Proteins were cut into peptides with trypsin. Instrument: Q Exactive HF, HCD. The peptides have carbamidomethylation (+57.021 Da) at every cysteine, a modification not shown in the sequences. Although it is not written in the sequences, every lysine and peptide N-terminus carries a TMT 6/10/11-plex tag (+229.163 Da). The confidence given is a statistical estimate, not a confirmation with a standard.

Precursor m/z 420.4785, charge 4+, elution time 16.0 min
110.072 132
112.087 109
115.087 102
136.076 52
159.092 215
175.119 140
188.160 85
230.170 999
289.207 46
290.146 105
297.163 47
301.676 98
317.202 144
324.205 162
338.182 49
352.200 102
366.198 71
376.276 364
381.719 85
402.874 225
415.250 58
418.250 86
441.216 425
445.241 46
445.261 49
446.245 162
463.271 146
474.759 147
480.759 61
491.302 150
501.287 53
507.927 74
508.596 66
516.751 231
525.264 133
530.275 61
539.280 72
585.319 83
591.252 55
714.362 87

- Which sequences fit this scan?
  SEREWDRDK (99%)

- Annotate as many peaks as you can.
  230.170  cleaved tag
376.276  y_1
516.751  b_6^2
159.092  imm W
324.205  y_3^2
446.245  b_2
491.302  y_2
474.759  y_5^2
317.202  b_1
112.087  imm R-NH3
301.676  b_3^2
714.362  b_4-NH3
418.250  a_2
381.719  y_4^2
585.319  b_3-NH3
539.280  y_6^2
366.198  b_4^2
530.275  y_6-H2O^2
289.207  a_1

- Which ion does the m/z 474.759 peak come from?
  Peak at m/z 474.759, assigned y_5^2: the last 5 residues (WDRDK), charge 2+.

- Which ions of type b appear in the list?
  b1, b2, b3, b4 and b6.